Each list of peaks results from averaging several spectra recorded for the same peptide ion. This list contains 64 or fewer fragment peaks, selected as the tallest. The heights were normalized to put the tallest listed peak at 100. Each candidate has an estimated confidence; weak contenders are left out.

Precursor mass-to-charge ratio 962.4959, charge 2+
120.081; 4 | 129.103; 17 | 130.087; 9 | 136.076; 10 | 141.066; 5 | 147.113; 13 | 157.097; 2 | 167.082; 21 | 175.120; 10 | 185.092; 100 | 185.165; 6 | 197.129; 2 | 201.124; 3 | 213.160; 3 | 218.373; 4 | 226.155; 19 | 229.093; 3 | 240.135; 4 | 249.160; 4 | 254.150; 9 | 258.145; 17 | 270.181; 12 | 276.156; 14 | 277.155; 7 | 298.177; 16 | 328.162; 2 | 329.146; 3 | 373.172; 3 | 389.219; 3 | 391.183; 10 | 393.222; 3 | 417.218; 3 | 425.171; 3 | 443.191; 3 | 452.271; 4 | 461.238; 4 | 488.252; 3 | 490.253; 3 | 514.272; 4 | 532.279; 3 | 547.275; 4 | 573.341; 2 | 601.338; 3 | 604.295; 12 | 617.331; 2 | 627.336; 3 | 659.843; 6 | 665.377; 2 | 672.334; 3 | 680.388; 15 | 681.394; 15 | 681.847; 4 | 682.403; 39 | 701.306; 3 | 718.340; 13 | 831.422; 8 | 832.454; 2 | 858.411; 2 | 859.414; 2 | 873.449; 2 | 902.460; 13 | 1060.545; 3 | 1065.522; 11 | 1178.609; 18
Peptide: ANLAKTM[Oxidation]LYAINGGVDEK
Conf.: 99%
Not ruled out: none
PTMs: oxidation on M7 | Theoretical neutral mass: 1922.9772 Da | Backbone bonds with an ion: 11 of 17 | Protein match: Formate acetyltransferase 1 (pflB, P09373) | Residues: 437-454 | Taxon: Escherichia coli
Fragment assignments:
120.081; 4 <?> | 129.103; 17 <y1-H2O> | 130.087; 9 <y1-NH3> | 136.076; 10 <Y immonium> | 141.066; 5 <?> | 147.113; 13 <y1> | 157.097; 2 <?> | 167.082; 21 <?> | 175.120; 10 <?> | 185.092; 100 <?> | 185.165; 6 <?> | 197.129; 2 <?> | 201.124; 3 <?> | 213.160; 3 <?> | 218.373; 4 <?> | 226.155; 19 <?> | 229.093; 3 <NGG internal> | 240.135; 4 <?> | 249.160; 4 <?> | 254.150; 9 <?> | 258.145; 17 <y2-H2O> | 270.181; 12 <?> | 276.156; 14 <y2> | 277.155; 7 <?> | 298.177; 16 <?> | 328.162; 2 <NGGV internal> | 329.146; 3 <GGVD internal> | 373.172; 3 <y3-H2O> | 389.219; 3 <?> | 391.183; 10 <y3> | 393.222; 3 <?> | 417.218; 3 <?> | 425.171; 3 <?> | 443.191; 3 <?> | 452.271; 4 <?> | 461.238; 4 <?> | 488.252; 3 <?> | 490.253; 3 <y4> | 514.272; 4 <?> | 532.279; 3 <?> | 547.275; 4 <y5> | 573.341; 2 <?> | 601.338; 3 <?> | 604.295; 12 <y6> | 617.331; 2 <?> | 627.336; 3 <?> | 659.843; 6 <?> | 665.377; 2 <?> | 672.334; 3 <?> | 680.388; 15 <?> | 681.394; 15 <?> | 681.847; 4 <?> | 682.403; 39 <?> | 701.306; 3 <y7-NH3> | 718.340; 13 <y7> | 831.422; 8 <y8> | 832.454; 2 <?> | 858.411; 2 <?> | 859.414; 2 <?> | 873.449; 2 <?> | 902.460; 13 <y9> | 1060.545; 3 <?> | 1065.522; 11 <y10> | 1178.609; 18 <y11>

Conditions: The specimen is from Escherichia coli. The data were collected using HCD fragmentation.